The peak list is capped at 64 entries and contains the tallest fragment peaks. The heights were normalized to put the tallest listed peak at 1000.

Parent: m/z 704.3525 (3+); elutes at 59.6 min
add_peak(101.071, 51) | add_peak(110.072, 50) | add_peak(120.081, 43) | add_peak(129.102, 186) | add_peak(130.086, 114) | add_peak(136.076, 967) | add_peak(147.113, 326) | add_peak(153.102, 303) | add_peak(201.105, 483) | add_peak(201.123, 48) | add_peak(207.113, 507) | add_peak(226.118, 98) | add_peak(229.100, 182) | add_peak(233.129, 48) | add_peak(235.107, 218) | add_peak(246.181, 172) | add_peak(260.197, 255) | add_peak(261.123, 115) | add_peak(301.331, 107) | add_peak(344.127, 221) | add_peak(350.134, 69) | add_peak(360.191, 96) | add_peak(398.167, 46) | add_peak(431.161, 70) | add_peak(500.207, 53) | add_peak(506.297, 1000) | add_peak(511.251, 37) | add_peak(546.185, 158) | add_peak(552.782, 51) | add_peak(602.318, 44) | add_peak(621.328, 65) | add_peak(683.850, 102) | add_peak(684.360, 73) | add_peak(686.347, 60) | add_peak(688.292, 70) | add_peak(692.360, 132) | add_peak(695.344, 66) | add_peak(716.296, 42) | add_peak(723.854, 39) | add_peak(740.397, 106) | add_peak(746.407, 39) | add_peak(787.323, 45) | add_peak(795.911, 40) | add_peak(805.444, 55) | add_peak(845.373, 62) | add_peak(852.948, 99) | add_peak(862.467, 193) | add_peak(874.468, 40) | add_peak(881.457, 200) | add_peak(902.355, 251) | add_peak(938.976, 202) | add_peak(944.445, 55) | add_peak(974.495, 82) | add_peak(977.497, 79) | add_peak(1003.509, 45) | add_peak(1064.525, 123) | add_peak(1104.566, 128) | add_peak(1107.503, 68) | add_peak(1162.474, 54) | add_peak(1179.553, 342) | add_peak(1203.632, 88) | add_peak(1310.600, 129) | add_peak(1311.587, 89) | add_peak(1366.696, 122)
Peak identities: 147.113 y1 +K; 260.197 y2 +I; 746.407 y6; 874.468 y7 +Q; 1003.509 y8 +E; 1104.566 y9 +T; 552.782 y9^2+; 1203.632 y10 +V; 602.318 y10^2+; 1366.696 y11 +Y; 683.850 y11^2+; 740.397 y12^2+ +L; 852.948 y14^2+ +PQ; 881.457 y15^2+ +G; 938.976 y16^2+ +D; 974.495 y17^2+ +A; 235.107 b2 +YA; 350.134 b3 +D; 129.102 y1-H2O; 130.086 y1-NH3; 795.911 y13-NH3^2+; 207.113 a2; 201.123 internal VT; 226.118 internal PQ; 398.167 internal DGPQ; 101.071 Imm-Q; 136.076 Imm-Y
Sequence: YADGPQLYVTEQTRNDIK
Match confidence: 0.99
Mods: none | Molecular formula: C92H143N25O32 | Theoretical neutral mass: 2110.0331 Da | Share of listed intensity explained: 45% | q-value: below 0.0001 | Precursor neutral mass: 2110.036 Da

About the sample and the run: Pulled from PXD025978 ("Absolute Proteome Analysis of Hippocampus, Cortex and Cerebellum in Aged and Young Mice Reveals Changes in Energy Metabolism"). organism=Mus musculus. Conditions of this sample: strain: C57BL/10J; extract: SDS lysate, MED FASP LysC and trypsin digest. The proteins had been digested by trypsin. Spectra were acquired by HCD fragmentation; the instrument was Q Exactive HF.